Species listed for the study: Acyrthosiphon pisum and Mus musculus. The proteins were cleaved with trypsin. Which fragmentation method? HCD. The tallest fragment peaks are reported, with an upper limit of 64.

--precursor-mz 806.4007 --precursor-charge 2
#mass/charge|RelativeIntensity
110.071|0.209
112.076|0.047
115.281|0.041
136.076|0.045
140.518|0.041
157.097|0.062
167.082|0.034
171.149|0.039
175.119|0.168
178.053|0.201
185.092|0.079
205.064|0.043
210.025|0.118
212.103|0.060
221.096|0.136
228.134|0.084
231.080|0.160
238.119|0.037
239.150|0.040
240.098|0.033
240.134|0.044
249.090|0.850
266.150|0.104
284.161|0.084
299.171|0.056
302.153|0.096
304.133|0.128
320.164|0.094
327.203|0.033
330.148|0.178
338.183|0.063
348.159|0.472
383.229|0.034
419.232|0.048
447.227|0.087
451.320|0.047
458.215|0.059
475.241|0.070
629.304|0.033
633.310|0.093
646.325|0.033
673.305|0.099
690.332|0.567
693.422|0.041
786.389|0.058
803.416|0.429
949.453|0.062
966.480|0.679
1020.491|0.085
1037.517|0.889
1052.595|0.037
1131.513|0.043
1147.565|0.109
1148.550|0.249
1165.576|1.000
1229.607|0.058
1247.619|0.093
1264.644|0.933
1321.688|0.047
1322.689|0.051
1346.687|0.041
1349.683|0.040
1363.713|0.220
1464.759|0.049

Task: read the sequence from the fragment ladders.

A neutral mass of 1610.787 Da follows from the precursor at m/z 806.4007 with charge 2+.

Stepping through the y ions from the C-terminus, beginning from water plus a proton (19.018):
y1 175.119: +156.101 = R
y2 338.183: +163.064 = Y
y3 475.241: +137.058 = H
y5 633.310: +158.069 = possibly A + S, or G + T (order not shown)
y6 690.332: +57.022 = G
y7 803.416: +113.084 = L/I
y8 966.480: +163.064 = Y
y9 1037.517: +71.037 = A
y10 1165.576: +128.059 = Q
y11 1264.644: +99.068 = V
y12 1363.713: +99.069 = V
y13 1464.759: +101.046 = T
Intact peptide (MH+) less the final y ion: 147.04 = M(+15.99)

b series | from N-terminus | start H+ (1.007):
b2 249.090: +248.083 = possibly M(+15.99) + T (order not shown)
b3 348.159: +99.069 = V
b4 447.227: +99.068 = V
b6 646.325: +199.098 = possibly A + Q (order not shown)

Sequence with mass gaps: M(ox)TVVQAYLG{158.069}HYR. Each L may be isoleucine.

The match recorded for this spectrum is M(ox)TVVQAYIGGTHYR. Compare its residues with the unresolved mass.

- GT: calculated 158.069, observed 158.069
Calculated mass 1610.788 Da; observed 1610.787 Da.

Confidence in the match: 0.99
Ion assignments: 175.119 (y1), 338.183 (y2), 475.241 (y3), 633.310 (y5), 690.332 (y6), 803.416 (y7), 966.480 (y8), 1037.517 (y9), 1165.576 (y10), 1264.644 (y11), 1363.713 (y12), 1464.759 (y13), 249.090 (b2), 348.159 (b3), 447.227 (b4), 646.325 (b6), 458.215 (y3-NH3), 673.305 (y6-NH3), 786.389 (y7-NH3), 949.453 (y8-NH3), 1020.491 (y9-NH3), 1147.565 (y10-H2O), 1148.550 (y10-NH3), 1247.619 (y11-NH3), 1346.687 (y12-NH3), 185.092 (b2-CH4SO), 231.080 (b2-H2O), 284.161 (b3-CH4SO), 330.148 (b3-H2O), 383.229 (b4-CH4SO), 221.096 (a2), 320.164 (a3), 419.232 (a4), 228.134 (int(VQ)), 299.171 (int(VQA)), 327.203 (int(VVQ)), 110.071 (Imm-H), 136.076 (Imm-Y)